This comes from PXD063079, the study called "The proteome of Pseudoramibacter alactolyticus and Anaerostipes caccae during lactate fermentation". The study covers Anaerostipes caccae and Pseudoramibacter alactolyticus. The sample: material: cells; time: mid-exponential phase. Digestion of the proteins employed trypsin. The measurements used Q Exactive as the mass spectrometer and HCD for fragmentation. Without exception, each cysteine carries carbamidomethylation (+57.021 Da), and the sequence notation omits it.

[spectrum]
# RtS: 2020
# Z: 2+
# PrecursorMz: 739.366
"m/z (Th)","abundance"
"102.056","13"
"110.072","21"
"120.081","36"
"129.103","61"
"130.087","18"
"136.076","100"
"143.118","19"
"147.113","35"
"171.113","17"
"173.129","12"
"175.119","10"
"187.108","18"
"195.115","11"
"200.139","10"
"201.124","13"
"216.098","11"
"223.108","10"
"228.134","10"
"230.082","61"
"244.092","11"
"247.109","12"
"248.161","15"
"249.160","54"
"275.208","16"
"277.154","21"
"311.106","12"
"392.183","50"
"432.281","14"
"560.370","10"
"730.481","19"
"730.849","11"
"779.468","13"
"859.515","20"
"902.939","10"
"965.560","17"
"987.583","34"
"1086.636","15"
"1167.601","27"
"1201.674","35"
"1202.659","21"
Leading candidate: YM(ox)DSSVAYIAITK
Certainty: firm, 99%
PTMs: oxidation on M2 | Formula: C66H104N14O22S | Share of listed intensity explained: 33% | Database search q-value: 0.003 | From protein: PTS system, Lactose/Cellobiose specific IIB subunit (ANACAC_02150, B0MFQ1) | Residues: 46-58 | Order taken from the database: Y1-M2, D3-S4, S5-V6, A7-I9, A10-I11
Ion assignments:
  129.103 y1-H2O
  130.087 y1-NH3
  136.076 immonium Y
  147.113 y1
  247.109 b2-CH4SO
  248.161 y2
  311.106 b2
  432.281 y4
  730.849 p-NH3^2
  779.468 y7
  965.560 y9
Probable second peptide in the scan: LYDVQEAVSVVKK (2+, m/z 739.42): y2 275.208, b2 277.154, b3 392.183, y7 730.481, y9 987.583, y11 1201.674